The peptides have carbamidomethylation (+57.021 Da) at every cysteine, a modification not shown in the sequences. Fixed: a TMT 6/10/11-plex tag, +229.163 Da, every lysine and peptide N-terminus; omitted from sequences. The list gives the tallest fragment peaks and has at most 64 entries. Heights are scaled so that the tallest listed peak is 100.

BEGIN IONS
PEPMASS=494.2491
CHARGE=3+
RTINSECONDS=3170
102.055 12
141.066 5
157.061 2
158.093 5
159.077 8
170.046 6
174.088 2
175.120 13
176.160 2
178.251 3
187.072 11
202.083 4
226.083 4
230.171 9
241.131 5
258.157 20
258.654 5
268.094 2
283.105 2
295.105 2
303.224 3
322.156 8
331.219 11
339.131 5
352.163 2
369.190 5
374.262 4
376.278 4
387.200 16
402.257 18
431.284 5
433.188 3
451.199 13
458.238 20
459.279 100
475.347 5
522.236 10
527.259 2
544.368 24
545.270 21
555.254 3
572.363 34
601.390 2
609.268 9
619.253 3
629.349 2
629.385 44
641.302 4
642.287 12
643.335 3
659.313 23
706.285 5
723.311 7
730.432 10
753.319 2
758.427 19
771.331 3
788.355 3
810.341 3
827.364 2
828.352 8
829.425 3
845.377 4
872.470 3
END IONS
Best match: TAGLGENSAEM[+15.9949]R (confidence 0.99)
Formula: C56[13C]4H102N17[15N]O23S
Calculated monoisotopic mass: 1479.7190 Da
Precursor error: +4.3 ppm
Share of listed intensity explained: 83%
Cleavages seen: 11 of 11
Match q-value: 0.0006
Protein: Acetate kinase (ackA, B8FRT2)
Position in protein: 329-340
Protein's organism: Desulfitobacterium hafniense
Measured neutral mass: 1479.725 Da
Order not fixed by the main ion series: none
Marked peaks:
imm. E: 102.055
int SA-H2O: 141.066
y1-NH3: 158.093
int SA: 159.077
int NS-CO: 174.088
y1: 175.120
int GE: 187.072
int NS: 202.083
whole tag: 230.171
y2-CH4SO: 258.157
a1: 303.224
y2: 322.156
b1: 331.219
a2: 374.262
y3-CH4SO: 387.200
b2: 402.257
a3: 431.284
y3-H2O: 433.188
y3: 451.199
y4-CH4SO: 458.238
b3: 459.279
y4: 522.236
a4: 544.368
y5-CH4SO: 545.270
b4: 572.363
a5: 601.390
y5: 609.268
b5: 629.385
y6-CH4SO: 659.313
y6-NH3: 706.285
y6: 723.311
a6: 730.432
b6: 758.427
y7-CH4SO: 788.355
y8-CH4SO: 845.377
b7: 872.470

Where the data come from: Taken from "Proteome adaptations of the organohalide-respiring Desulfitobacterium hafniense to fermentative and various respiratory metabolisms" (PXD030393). The specimen is from Desulfitobacterium hafniense DCB-2. The proteins underwent trypsin digestion. Setup: Orbitrap Fusion Lumos, HCD.